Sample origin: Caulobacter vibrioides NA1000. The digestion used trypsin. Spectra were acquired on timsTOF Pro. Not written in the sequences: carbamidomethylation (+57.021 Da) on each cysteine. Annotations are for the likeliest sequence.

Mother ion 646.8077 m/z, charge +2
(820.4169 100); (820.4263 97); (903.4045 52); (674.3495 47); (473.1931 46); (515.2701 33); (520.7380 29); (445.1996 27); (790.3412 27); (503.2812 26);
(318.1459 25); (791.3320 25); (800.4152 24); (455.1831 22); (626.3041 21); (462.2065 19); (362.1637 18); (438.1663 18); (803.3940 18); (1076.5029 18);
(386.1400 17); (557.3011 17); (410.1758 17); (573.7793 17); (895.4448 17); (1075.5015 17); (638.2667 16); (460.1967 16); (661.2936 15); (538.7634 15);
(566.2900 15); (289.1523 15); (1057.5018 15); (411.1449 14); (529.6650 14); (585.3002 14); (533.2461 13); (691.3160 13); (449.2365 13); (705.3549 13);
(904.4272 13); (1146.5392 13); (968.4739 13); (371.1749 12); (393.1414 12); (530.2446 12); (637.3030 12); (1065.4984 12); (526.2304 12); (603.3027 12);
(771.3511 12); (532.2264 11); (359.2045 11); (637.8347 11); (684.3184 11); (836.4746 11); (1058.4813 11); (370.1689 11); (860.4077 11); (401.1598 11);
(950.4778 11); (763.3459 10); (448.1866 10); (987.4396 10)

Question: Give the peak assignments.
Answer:
y8+ 820.4169
b9+ 903.4045
b5+ 473.1931
a5+ 445.1996
b8+ 790.3412
y5+ 503.2812
PGY internal 318.1459
b5-H2O+ 455.1831
y8-NH3+ 803.3940
b11+ M+1 1076.5029
b11+ 1075.5015
y3+ 289.1523
b11-H2O+ 1057.5018
YLTA internal 449.2365
y7-H2O+ 705.3549
b12+ 1146.5392
b11-NH3+ 1058.4813
b10-NH3+ 987.4396

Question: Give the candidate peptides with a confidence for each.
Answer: GSAQEPGYLTAAQ 99%

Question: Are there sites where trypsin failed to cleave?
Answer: No site was missed.

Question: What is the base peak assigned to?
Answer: The peak at m/z 820.4169 is y8+: the last 8 residues (PGYLTAAQ), charge 1+.